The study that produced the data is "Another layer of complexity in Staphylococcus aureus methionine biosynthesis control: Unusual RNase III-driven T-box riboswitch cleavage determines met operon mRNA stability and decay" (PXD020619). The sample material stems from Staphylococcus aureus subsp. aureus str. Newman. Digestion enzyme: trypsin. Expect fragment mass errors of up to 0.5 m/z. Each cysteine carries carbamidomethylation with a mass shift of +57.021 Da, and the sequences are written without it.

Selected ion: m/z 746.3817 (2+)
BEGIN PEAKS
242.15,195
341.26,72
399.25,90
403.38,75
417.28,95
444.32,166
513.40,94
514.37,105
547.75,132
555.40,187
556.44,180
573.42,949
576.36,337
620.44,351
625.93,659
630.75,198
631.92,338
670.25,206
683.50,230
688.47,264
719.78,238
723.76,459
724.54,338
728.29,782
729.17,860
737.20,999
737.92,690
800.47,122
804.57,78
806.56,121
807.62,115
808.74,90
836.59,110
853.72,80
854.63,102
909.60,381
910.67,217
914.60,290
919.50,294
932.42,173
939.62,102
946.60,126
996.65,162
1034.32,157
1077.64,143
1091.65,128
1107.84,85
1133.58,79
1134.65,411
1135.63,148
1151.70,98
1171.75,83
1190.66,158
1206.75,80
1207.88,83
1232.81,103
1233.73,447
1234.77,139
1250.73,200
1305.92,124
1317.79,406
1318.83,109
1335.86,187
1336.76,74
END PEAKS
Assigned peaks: 444.32 = y3 +IRR, 573.42 = y4 +E, 688.47 = y5 +D, 547.75 = y8^2+ +YNE, 1151.70 = y9 +G, 576.36 = y9^2+, 1250.73 = y10 +V, 625.93 = y10^2+, 242.15 = b2 +LQ, 341.26 = b3 +V, 804.57 = b7, 919.50 = b8 +D, 1317.79 = b11 +EIR, 555.40 = y4-H2O, 800.47 = y6-NH3, 1134.65 = y9-NH3, 737.20 = prec-H2O^2+, 1135.63 = y9-NH3 M+1, 1318.83 = b11 M+1
Rank 1: LQVGYNEDEIRR
Probability correct: 0.99
Lower-ranked matches: none found
Modified residues: none
Formula: C63H102N20O22
Calculated monoisotopic mass: 1490.7478 Da
Precursor error: +0.7 ppm
Share of listed intensity explained: 38%
Bonds covered: 7 of 11
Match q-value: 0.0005
Species: Staphylococcus aureus